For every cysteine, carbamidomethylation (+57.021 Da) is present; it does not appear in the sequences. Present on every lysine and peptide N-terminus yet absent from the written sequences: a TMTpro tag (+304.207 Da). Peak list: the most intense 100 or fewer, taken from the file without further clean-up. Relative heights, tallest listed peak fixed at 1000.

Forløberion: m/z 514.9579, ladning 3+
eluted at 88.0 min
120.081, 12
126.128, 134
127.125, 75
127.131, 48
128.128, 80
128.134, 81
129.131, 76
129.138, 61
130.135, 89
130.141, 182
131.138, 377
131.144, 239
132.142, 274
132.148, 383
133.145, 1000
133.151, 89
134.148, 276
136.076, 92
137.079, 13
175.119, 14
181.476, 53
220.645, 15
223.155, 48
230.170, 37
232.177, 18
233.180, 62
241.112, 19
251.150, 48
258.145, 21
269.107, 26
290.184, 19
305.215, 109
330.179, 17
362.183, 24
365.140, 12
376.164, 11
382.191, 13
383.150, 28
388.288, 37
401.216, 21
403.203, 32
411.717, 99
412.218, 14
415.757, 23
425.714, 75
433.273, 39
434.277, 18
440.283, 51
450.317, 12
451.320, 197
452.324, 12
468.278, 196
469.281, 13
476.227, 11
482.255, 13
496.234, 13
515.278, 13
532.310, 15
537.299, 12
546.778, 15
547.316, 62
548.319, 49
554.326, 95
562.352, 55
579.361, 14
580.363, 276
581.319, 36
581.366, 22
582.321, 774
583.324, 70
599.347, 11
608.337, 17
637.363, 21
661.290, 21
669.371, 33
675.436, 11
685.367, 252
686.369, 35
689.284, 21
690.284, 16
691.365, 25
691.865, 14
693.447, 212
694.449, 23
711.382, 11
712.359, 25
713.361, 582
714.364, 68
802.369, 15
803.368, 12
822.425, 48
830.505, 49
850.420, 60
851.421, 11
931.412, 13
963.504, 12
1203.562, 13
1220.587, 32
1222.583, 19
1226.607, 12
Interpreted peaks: y1 (451.320), y2 (580.363), y3 (693.447), y4 (830.505), y4^2+ (415.757), b1 (468.278), b2 (582.321), b3 (713.361), b4 (850.420), b4^2+ (425.714), b5 (963.504), b5^2+ (482.255), b6^2+ (546.778), y2-18 (562.352), y3-18 (675.436), a1 (440.283), a2 (554.326), a3 (685.367), a4 (822.425), internal HL-28 (223.155), internal MH-28 (241.112), internal HL (251.150), internal MH (269.107), internal MHL (382.191), internal NMH (383.150), internal NMHL (496.234), Y immonium (136.076), cleaved tag (305.215), reporter ion (126.128), reporter ion (127.125), reporter ion (127.131), reporter ion (128.128), reporter ion (128.134), reporter ion (129.131), reporter ion (129.138), reporter ion (130.135), reporter ion (130.141), reporter ion (131.138), reporter ion (131.144), reporter ion (132.142), reporter ion (132.148), reporter ion (133.145), reporter ion (133.151), reporter ion (134.148), Y immonium 13C (137.079), y1 13C (452.324), b1 13C (469.281), y2 13C (581.366), b2 13C (583.324), a3 13C (686.369), y3 13C (694.449), b3 13C (714.364), b4 13C (851.421)
Shortlist: {"YNMHLEK": "99%"}
Mods: only the fixed ones
Calculated monoisotopic mass: 1541.8521 Da
Precursor mass error: -0.2 ppm
Intensity explained: 86%
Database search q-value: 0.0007
Residues whose order the peaks leave open: none

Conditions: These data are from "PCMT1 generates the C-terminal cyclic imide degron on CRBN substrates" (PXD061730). The study covers Homo sapiens and Mus musculus. Sample details: run type: fraction series; material: hippocampus; tmt channels: wild type and Crbn knockout mice (4 each); fraction: 14. Cleaved with trypsin. Measured on Orbitrap Eclipse (HCD).